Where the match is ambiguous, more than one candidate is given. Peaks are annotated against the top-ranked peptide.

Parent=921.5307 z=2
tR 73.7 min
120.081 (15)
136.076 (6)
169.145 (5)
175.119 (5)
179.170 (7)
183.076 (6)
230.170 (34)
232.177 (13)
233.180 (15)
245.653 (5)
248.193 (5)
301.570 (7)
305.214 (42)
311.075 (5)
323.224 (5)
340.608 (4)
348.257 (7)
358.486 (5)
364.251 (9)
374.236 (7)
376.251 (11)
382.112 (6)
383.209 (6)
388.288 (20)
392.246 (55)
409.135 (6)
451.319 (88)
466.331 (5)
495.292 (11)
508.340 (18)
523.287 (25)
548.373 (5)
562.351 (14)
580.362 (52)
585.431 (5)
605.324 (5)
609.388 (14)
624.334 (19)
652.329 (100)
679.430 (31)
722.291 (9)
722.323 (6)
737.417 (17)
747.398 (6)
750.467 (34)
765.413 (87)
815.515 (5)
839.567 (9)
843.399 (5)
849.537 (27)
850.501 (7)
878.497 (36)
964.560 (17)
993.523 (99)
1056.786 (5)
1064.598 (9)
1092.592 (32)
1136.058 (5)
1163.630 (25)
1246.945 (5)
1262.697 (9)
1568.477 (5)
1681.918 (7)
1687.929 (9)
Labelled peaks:
  451.32 y1 +K(tmtpro)
  580.36 y2 +E
  679.43 y3 +V
  750.47 y4 +A
  849.54 y5 +V
  964.56 y6 +D
  392.25 b1 +(tmtpro)-S
  523.29 b2 +M
  652.33 b3 +E
  765.41 b4 +L
  878.50 b5 +I
  993.52 b6 +D
  1092.59 b7 +V
  1163.63 b8 +A
  1262.70 b9 +V
  562.35 y2-H2O
  747.40 b4-H2O
  364.25 a1
  495.29 a2
  624.33 a3
  737.42 a4
  850.50 a5
  1064.60 a7
  305.21 tag ion
Peptide: (tmtpro)-SMELIDVAVEK(tmtpro)
Match confidence: 0.99
PTMs: a TMTpro tag on the N-terminus and a TMTpro tag on K11
Formula: C69[13C]14H142N14[15N]4O25S
Theoretical neutral mass: 1841.0465 Da
Bonds covered: 10 of 10
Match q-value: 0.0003
Protein: Potassium voltage-gated channel subfamily B member 2 (Kcnb2, Q63099)
Protein's organism: Rattus norvegicus
Residues whose order the peaks leave open: none

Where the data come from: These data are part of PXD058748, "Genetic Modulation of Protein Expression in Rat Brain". The biological material was derived from Rattus norvegicus. Recorded for this sample: material: whole brain. Proteolytic enzyme: trypsin. MS/MS on Orbitrap Fusion, fragmentation by HCD.